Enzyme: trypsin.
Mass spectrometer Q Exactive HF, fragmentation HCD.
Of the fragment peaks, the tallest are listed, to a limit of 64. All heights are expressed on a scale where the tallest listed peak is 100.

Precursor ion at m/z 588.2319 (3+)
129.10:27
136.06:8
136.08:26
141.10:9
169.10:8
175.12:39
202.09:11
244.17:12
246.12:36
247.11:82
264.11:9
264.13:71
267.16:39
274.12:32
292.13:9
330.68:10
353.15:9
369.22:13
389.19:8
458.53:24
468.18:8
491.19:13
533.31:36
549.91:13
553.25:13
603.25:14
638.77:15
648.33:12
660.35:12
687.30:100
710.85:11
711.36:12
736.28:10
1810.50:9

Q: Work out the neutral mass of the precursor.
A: A neutral mass of 1761.674 Da follows from (m/z − 1.00728) × 3.

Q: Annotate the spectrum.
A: y(1) +R at 175.12 | y(4) +TKE at 533.31 | y(4)²⁺ at 267.16 | y(5) +D at 648.33 | y(6)²⁺ +E at 389.19 | y(12)²⁺ at 736.28 | y(12)³⁺ at 491.19 | b(2) +QY at 292.13 | y(10)-H3PO4²⁺ at 603.25 | y(11)-H3PO4²⁺ at 638.77 | y(12)-H3PO4²⁺ at 687.30 | b(2)-H2O at 274.12 | a(2) at 264.13 | internal PA-CO at 141.10 | internal PA at 169.10 | immonium Y at 136.08

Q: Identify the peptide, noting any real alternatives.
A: QYPAS(ph)DDEEDTKER - secure, 99%